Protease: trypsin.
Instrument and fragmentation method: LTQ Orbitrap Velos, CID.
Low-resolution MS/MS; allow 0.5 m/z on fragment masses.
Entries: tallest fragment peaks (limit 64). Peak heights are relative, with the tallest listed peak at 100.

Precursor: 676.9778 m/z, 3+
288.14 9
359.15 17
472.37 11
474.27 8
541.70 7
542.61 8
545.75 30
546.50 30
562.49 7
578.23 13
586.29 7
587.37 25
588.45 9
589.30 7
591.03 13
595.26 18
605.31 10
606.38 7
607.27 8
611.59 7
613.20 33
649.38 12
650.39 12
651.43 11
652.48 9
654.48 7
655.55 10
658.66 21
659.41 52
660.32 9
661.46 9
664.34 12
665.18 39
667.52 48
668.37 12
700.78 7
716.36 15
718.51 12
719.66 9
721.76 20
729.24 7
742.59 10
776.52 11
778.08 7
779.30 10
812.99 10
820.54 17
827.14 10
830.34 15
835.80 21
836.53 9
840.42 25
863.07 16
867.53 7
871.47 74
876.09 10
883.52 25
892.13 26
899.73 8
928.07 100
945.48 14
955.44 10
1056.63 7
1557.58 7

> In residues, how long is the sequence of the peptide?
Residues: 17.

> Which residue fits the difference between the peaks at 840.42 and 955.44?
The gap is 115.02, which matches aspartate (D), residue mass 115.03.

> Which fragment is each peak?
y_2 at 288.14, y_3 at 359.15, y_4 at 472.37, y_5 at 587.37, y_6 at 716.36, y_7 at 830.34, y_8 at 945.48, y_10++ at 595.26, y_15++ at 892.13, b_5 at 578.23, b_7 at 840.42, b_8 at 955.44, b_9++ at 542.61, b_12++ at 721.76, b_13 at 1557.58, b_13++ at 779.30, b_14++ at 835.80, b_15++ at 871.47, b_16++ at 928.07, y_10-H2O++ at 586.29, y_5 13C at 588.45

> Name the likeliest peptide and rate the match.
VM[Oxidation]PSFVYDEDNEDLAIR
Confidence: near certain
Could also be: none

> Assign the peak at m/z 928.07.
The peak at m/z 928.07 comes from b_16++, that is, the first 16 residues (VMPSFVYDEDNEDLAI), charge 2+.

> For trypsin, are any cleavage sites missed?
Missed cleavages: none.